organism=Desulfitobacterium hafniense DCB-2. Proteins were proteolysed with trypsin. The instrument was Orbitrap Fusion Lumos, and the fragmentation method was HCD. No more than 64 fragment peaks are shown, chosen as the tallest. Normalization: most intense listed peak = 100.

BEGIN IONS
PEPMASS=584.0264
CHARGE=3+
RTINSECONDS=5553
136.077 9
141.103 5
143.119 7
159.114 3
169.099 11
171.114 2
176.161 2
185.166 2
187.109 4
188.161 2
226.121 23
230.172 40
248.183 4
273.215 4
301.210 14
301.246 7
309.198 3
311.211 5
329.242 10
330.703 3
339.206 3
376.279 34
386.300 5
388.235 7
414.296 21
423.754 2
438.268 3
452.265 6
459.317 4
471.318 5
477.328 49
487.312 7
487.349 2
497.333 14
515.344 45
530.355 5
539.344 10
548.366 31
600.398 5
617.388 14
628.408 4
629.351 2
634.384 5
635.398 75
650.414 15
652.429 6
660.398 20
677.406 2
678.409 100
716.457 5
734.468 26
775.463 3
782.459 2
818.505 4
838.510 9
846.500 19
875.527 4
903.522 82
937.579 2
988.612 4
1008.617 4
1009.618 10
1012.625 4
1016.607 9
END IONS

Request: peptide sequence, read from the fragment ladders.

Precursor m/z 584.0264 at 3+ works out to 1749.057 Da neutral mass.

y series, reading in from the C-terminus, initial value water plus a proton (19.018):
y1 376.279: +357.261 = K(+229.16)
y2 477.328: +101.049 = T
y3 548.366: +71.038 = A
y4 635.398: +87.032 = S
y5 734.468: +99.070 = V
MH+ - last y ion: 1015.60 = residues not identified by this step

b series, N-terminal residue first, counted from a proton (1.007):
b1 301.210: +300.203 = A with the terminal +229.16
b2 414.296: +113.086 = L/I
b3 515.344: +101.048 = T
b4 678.409: +163.065 = Y
b5 775.463: +97.054 = P
b6 846.500: +71.037 = A
b7 903.522: +57.022 = G
b8 1016.607: +113.085 = L/I

[TMT6plex]-AITYPAGIVSATK[TMT6plex] is the matched peptide, and its calculated mass is 1749.044 Da. Note that the steps do not separate L from I.

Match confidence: 99%
Matched peaks: 376.28 [y1]; 477.33 [y2]; 548.37 [y3]; 635.40 [y4]; 734.47 [y5]; 301.21 [b1]; 414.30 [b2]; 515.34 [b3]; 678.41 [b4]; 775.46 [b5]; 846.50 [b6]; 903.52 [b7]; 1016.61 [b8]; 459.32 [y2-H2O]; 530.36 [y3-H2O]; 617.39 [y4-H2O]; 309.20 [y4-H2O^2]; 716.46 [y5-H2O]; 497.33 [b3-H2O]; 660.40 [b4-H2O]; 273.22 [a1]; 386.30 [a2]; 487.35 [a3]; 650.41 [a4]; 818.51 [a6]; 875.53 [a7]; 988.61 [a8]; 141.10 [int(PA-CO)]; 143.12 [int(GI-CO)]; 159.11 [int(VS-CO)]; 169.10 [int(PA)]; 171.11 [int(GI)]; 187.11 [int(VS)]; 226.12 [int(PAG)]; 339.21 [int(PAGI)]; 136.08 [imm Y]; 230.17 [cleaved tag]